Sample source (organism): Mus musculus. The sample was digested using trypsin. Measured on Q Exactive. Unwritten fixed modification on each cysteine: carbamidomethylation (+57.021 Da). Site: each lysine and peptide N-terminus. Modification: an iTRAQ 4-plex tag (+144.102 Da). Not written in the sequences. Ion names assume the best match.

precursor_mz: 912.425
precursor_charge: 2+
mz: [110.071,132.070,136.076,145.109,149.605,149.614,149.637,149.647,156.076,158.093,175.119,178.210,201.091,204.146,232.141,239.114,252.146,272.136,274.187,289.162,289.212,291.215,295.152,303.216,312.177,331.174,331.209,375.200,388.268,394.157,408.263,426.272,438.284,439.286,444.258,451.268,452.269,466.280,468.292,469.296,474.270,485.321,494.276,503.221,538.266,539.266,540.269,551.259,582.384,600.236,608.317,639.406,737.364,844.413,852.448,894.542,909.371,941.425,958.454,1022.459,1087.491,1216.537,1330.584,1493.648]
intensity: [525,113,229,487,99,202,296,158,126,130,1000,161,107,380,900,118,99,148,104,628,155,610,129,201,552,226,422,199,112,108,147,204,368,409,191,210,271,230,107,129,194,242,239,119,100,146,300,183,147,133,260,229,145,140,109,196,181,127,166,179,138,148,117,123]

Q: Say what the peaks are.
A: Imm-H = 110.071, Imm-Y = 136.076, tag ion = 145.109, y1-NH3+ = 158.093, y1+ = 175.119, a1+ = 204.146, b1+ = 232.141, y2-NH3+ = 295.152, a2+ = 303.216, y2+ = 312.177, b2+ = 331.209, a3+ = 466.280, b3+ = 494.276, y4-H2O+ = 551.259, b4+ = 608.317, b5+ = 737.364, y6+ = 844.413, y7-NH3+ = 941.425, y7+ = 958.454, y8+ = 1087.491, y9+ = 1216.537, y10+ = 1330.584, y11+ = 1493.648

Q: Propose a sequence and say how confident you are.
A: SVYNEENFQQEHR (confidence 0.99)